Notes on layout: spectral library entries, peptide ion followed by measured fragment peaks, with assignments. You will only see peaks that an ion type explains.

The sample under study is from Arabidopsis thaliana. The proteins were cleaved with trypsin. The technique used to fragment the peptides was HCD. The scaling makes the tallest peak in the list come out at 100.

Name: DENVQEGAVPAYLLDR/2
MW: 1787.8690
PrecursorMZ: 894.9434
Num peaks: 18
175.12 23 y1
217.08 15 a2
245.08 30 b2
258.11 5 int QE
332.16 5 int PAY
341.11 6 b3-18
359.12 42 b3
445.24 5 int PAYL
458.19 10 b4
516.31 7 y4
830.44 9 y7-17
847.47 100 y7
946.54 30 y8
1017.56 8 y9
1074.59 68 y10
1203.63 49 y11
1314.67 21 y12-17
1331.69 47 y12
ID confidence: very strong, 99%